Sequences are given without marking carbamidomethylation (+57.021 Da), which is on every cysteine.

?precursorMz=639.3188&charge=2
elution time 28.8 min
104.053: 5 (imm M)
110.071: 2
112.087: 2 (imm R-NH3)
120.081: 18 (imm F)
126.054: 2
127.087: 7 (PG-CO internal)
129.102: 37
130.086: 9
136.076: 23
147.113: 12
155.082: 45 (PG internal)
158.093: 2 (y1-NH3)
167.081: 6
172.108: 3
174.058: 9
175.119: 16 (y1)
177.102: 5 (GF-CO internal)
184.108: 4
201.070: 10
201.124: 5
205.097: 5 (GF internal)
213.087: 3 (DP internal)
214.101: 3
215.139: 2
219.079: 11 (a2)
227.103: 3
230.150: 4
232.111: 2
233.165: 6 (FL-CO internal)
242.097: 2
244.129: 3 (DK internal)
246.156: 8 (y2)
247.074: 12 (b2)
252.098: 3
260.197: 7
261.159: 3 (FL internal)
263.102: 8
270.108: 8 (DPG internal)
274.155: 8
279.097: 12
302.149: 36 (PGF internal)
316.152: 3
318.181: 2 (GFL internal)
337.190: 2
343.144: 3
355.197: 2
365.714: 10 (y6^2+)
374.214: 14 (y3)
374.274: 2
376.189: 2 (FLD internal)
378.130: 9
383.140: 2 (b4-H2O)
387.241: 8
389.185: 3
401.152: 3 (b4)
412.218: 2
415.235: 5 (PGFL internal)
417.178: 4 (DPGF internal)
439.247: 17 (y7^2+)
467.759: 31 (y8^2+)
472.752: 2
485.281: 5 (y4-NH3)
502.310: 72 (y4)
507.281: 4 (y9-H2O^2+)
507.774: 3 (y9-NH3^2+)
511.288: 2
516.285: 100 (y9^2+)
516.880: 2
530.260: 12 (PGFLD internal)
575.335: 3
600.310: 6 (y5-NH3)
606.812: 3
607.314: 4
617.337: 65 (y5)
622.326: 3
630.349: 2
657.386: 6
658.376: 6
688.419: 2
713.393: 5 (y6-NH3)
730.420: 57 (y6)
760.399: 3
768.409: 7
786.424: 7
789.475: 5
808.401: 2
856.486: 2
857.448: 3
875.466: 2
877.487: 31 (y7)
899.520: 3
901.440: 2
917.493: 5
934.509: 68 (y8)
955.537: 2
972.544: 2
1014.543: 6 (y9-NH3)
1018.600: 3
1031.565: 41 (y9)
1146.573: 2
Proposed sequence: MDPGFLDKQAR
Certainty: 0.99
Not ruled out: none
Modifications: none | Elemental formula: C55H88N16O17S | Monoisotopic mass: 1276.6234 Da | Error: -0.3 ppm | Matched intensity: 72% | Observed mass: 1276.623 Da | Order not fixed by the main ion series: M1-D2

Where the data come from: Conditions of this sample: run type: standard. The method of fragmentation was HCD. Sample: chemically synthesised peptides.